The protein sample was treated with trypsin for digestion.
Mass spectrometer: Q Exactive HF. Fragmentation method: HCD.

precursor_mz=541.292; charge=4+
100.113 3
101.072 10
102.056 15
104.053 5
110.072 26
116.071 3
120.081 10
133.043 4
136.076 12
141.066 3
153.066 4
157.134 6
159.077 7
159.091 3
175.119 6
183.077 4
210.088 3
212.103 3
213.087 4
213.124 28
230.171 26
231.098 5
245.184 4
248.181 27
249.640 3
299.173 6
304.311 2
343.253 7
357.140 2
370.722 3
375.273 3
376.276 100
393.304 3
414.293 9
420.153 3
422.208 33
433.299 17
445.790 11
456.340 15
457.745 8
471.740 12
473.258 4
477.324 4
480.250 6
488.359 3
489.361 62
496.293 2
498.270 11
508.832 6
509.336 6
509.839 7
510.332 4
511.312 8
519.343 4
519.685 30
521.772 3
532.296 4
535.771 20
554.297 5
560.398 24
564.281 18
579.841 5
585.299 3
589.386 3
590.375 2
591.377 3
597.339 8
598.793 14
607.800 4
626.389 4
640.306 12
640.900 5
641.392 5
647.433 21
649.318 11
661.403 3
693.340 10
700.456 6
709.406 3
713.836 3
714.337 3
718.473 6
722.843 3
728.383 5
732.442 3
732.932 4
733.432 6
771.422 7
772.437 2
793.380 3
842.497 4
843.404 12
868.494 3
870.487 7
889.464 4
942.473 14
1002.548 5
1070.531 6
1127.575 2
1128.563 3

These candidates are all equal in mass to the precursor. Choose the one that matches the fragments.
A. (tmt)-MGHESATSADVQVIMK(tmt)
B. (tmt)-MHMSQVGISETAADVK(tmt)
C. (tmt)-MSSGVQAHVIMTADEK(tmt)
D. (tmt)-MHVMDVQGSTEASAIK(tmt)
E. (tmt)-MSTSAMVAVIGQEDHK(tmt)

Choice D, (tmt)-MHVMDVQGSTEASAIK(tmt).

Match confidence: 0.99
Fragment assignments:
376.276 → y1
489.361 → y2
422.208 → b5++
110.072 → imm. H
230.171 → whole tag
560.398 → y3
647.433 → y4
535.771 → b7++
564.281 → b8++
102.056 → imm. E
598.793 → b9-H2O++
942.473 → b6
471.740 → b6++
843.404 → b5
498.270 → b2
649.318 → b10-H2O++
101.072 → imm. Q
597.339 → b3
159.077 → internal AS
299.173 → b3++
718.473 → y5
1070.531 → b7
700.456 → y5-H2O
104.053 → imm. M
728.383 → b4
231.098 → internal TE
607.800 → b9++
213.087 → internal TE-H2O
245.184 → y2++
714.337 → b11-NH3++
713.836 → b11-H2O++
249.640 → b2++
722.843 → b11++
141.066 → internal AS-H2O